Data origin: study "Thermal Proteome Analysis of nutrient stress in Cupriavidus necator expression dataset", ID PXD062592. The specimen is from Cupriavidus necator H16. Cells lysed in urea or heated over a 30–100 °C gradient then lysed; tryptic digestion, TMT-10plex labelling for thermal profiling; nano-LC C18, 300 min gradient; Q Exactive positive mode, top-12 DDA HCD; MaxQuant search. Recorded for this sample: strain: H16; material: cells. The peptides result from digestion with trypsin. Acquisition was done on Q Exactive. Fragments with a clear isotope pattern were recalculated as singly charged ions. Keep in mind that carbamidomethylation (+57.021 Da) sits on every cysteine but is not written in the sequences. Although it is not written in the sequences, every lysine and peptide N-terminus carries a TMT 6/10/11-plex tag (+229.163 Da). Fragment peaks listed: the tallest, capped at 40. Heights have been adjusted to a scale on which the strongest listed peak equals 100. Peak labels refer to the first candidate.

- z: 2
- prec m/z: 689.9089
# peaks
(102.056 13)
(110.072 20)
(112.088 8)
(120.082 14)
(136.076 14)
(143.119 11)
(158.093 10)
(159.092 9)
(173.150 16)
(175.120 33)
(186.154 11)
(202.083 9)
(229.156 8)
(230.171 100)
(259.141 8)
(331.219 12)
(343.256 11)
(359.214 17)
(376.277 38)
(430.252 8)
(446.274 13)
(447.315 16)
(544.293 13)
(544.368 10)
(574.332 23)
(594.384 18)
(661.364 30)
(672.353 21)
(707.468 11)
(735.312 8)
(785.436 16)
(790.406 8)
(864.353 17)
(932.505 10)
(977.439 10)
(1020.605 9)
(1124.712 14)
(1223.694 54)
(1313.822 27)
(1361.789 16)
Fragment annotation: 376.277 (y1 +K), 447.315 (y2 +A), 594.384 (y3 +F), 707.468 (y4 +L), 1020.605 (y7 +ANQ), 359.214 (b1 +E), 430.252 (b2 +A), 544.293 (b3 +N), 672.353 (b4 +Q), 785.436 (b5 +L), 932.505 (b6 +F), 331.219 (a1), 102.056 (immonium E), 120.082 (immonium F), 230.171 (cleaved tag)
ID: EANQLFAK [99%]
Chemical formula: C57[13C]8H105N13[15N]2O17
Error: +0.8 ppm
Intensity explained: 45%
Bonds covered: 7 of 7
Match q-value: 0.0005
From protein: 2-aminoethylphosphonate ABC transporter substrate-binding protein (H16_B1950, Q0JZU2)
Position in protein: 281-288
Organism: Cupriavidus necator
Residues the ladder does not order: none